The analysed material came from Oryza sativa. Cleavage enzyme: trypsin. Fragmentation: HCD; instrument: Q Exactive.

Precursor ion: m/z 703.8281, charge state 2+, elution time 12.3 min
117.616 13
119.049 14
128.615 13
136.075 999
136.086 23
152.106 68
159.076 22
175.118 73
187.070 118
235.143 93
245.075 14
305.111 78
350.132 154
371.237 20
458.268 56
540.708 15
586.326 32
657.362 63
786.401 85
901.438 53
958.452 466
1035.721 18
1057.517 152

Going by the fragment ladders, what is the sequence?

Precursor (2+) at m/z 703.8281: neutral mass 1405.642 Da.

With water plus a proton (19.018) as the starting point, the y ladder from the C-terminus reads:
y1 175.118: +156.100 = R
y(n) 371.237: +196.119 = perhaps P + V (order unknown)
y(n) 458.268: +87.031 = S
y(n) 586.326: +128.058 = Q
y(n) 657.362: +71.036 = A
y(n) 786.401: +129.039 = E
y(n) 901.438: +115.037 = D
y(n) 958.452: +57.014 = G
y(n) 1057.517: +99.065 = V
MH+ exceeds the last y ion by 349.13, corresponding to perhaps W + Y (order unknown)

b series | from N-terminus | start H+ (1.007):
b(n) 187.070: +186.063 = perhaps W, or A + D, or E + G (order unknown)
b(n) 350.132: +163.062 = Y

Putting the steps together: (186.063 Da)YVGDEAQS(196.119 Da)R. This is not a full sequence.

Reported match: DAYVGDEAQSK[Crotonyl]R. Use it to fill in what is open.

186.063: DA, 186.064 by calculation
196.119: K[Crotonyl], 196.121 by calculation
Calculated mass 1405.647 Da; observed 1405.642 Da.

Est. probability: 99%
Peak labels:
immonium Y: 136.075
a2: 159.076
y1: 175.118
b2: 187.070
internal DE: 245.075
b3: 350.132
y2: 371.237
y3: 458.268
y4: 586.326
y5: 657.362
y6: 786.401
y7: 901.438
y8: 958.452
y9: 1057.517